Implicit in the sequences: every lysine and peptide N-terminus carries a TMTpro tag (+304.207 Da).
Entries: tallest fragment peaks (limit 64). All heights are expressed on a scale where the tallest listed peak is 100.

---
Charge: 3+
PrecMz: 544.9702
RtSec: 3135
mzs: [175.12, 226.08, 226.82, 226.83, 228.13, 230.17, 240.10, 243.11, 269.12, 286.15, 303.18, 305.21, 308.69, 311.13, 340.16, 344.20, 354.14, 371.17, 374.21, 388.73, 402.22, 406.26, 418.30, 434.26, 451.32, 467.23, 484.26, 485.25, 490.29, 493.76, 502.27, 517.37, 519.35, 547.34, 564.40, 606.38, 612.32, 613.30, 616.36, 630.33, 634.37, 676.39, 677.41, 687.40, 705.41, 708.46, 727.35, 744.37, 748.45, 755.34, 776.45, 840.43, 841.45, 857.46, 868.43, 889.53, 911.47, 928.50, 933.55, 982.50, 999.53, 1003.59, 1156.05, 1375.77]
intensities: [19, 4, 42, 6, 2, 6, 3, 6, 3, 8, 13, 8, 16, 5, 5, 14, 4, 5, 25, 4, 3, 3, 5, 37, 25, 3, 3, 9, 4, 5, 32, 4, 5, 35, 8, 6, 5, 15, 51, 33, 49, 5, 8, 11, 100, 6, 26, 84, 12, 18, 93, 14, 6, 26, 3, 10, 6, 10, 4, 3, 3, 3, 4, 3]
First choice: ELSAALNQQAQR (99%)
Formula: C62[13C]7H118N20[15N]2O23 | Mass error: -1.7 ppm | Bonds covered: 11 of 11 | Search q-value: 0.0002 | Observed mass: 1631.889 Da | Order not fixed by the main ion series: none
Marked peaks:
- y1, 175.12
- int LN, 228.13
- int NQ, 243.11
- y2-NH3, 286.15
- y2, 303.18
- intact tag, 305.21
- int NQQ, 371.17
- y3, 374.21
- a1, 406.26
- b1, 434.26
- y4-H2O, 484.26
- y4-NH3, 485.25
- y4, 502.27
- a2, 519.35
- b2, 547.34
- a3, 606.38
- y5-NH3, 613.30
- b3-H2O, 616.36
- y5, 630.33
- b3, 634.37
- a4, 677.41
- b4-H2O, 687.40
- b4, 705.41
- y6-NH3, 727.35
- y6, 744.37
- a5, 748.45
- b5, 776.45
- y7-NH3, 840.43
- y7, 857.46
- b6, 889.53
- y8-NH3, 911.47
- y8, 928.50
- y9-NH3, 982.50
- y9, 999.53

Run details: For digestion, trypsin was used. Tandem mass spectra were obtained on Orbitrap Fusion Lumos.